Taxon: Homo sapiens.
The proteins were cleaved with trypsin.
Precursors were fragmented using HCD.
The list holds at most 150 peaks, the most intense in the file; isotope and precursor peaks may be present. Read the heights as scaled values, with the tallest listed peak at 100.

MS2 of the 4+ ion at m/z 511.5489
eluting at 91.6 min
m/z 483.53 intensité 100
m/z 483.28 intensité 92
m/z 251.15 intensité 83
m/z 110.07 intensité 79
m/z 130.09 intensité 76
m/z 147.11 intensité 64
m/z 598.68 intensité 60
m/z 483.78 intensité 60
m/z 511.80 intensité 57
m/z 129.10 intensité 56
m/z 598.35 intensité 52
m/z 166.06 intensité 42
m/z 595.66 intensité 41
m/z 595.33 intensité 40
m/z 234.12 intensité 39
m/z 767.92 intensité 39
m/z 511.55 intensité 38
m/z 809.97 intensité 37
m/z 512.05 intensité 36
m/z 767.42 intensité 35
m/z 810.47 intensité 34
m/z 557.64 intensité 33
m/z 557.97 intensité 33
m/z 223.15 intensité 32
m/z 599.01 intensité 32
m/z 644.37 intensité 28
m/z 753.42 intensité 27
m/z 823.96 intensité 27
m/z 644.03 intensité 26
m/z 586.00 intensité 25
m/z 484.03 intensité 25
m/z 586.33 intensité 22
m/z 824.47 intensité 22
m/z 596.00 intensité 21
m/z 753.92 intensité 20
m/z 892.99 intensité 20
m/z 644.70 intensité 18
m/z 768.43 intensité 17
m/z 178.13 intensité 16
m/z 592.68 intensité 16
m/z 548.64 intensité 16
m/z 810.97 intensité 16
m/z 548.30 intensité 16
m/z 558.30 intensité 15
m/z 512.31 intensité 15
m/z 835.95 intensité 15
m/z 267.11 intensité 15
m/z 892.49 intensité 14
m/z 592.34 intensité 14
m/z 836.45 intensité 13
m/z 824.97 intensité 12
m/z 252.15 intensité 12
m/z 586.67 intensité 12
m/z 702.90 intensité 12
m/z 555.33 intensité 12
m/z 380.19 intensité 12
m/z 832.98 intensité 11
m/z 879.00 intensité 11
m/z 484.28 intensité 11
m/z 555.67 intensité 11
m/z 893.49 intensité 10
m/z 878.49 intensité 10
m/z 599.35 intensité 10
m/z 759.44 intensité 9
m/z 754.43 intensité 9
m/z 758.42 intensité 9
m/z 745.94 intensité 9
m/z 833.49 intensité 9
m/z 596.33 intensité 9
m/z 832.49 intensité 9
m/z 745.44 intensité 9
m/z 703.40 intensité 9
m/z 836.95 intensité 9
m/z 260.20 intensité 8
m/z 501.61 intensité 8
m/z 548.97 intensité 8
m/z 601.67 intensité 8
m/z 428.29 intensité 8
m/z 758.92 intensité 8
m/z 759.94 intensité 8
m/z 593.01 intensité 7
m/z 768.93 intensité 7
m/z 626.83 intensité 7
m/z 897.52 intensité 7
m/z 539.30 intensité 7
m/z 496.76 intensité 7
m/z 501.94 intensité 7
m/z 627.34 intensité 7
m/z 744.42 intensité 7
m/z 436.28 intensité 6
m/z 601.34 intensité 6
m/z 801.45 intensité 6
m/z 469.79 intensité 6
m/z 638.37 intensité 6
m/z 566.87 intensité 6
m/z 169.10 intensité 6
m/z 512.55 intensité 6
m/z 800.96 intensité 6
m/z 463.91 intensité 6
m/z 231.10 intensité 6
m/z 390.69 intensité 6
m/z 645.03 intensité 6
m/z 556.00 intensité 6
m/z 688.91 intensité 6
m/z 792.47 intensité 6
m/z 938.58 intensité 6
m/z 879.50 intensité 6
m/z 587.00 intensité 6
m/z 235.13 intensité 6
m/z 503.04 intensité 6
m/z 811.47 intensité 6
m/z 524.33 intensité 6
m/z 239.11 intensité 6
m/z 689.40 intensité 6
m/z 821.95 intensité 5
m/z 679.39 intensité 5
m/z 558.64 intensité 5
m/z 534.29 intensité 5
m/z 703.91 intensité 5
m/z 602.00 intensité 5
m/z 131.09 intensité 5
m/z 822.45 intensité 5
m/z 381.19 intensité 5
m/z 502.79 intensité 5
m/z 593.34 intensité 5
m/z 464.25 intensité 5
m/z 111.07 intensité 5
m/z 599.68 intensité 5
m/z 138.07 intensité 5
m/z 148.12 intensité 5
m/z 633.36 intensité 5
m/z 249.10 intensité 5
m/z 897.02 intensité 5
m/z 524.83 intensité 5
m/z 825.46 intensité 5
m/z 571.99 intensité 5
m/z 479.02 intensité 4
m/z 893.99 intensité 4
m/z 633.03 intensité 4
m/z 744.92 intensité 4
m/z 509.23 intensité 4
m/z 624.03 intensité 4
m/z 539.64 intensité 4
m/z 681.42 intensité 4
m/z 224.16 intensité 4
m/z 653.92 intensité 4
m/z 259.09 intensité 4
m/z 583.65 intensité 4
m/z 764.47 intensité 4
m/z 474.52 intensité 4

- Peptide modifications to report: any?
  The answer is no.

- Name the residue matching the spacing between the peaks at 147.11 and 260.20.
  Peak-to-peak difference 113.09; matches leucine or isoleucine (L/I), residue mass 113.08.

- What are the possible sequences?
  1) LHEEIDRVIGPSRIPAIK (99%)

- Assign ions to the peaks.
  immonium H: 110.07
immonium H 13C: 111.07
y(1)-H2O: 129.10
y(1)-NH3: 130.09
y(1)-NH3 13C: 131.09
y(1): 147.11
y(1) 13C: 148.12
a(2): 223.15
a(2) 13C: 224.16
b(2): 251.15
b(2) 13C: 252.15
y(2): 260.20
b(3): 380.19
y(4): 428.29
y(12)+++: 436.28
y(9)++: 469.79
y(17)++++: 483.28
y(17)++++ 13C: 483.53
y(17)++++ 13C2: 483.78
y(17)++++ 13C3: 484.03
b(8)++: 496.76
b(13)+++: 501.61
b(13)+++ 13C: 501.94
b(4): 509.23
p++++: 511.55
p++++ 13C: 511.80
p++++ 13C2: 512.05
b(14)+++: 539.30
b(14)+++ 13C: 539.64
y(15)+++: 555.33
y(15)+++ 13C: 555.67
y(15)+++ 13C2: 556.00
y(11)-H2O++: 566.87
b(16)+++: 595.33
b(16)+++ 13C: 595.66
b(16)+++ 13C2: 596.00
b(16)+++ 13C3: 596.33
y(16)+++: 598.35
y(16)+++ 13C: 598.68
y(16)+++ 13C2: 599.01
y(16)+++ 13C3: 599.35
b(17)+++: 633.03
b(17)+++ 13C: 633.36
y(17)+++: 644.03
y(17)+++ 13C: 644.37
y(17)+++ 13C2: 644.70
y(17)+++ 13C3: 645.03
y(12)++: 653.92
y(15)++: 832.49
b(16)++: 892.49
b(16)++ 13C: 892.99
b(16)++ 13C2: 893.49
b(16)++ 13C3: 893.99
y(16)++: 897.02
y(16)++ 13C: 897.52
y(9): 938.58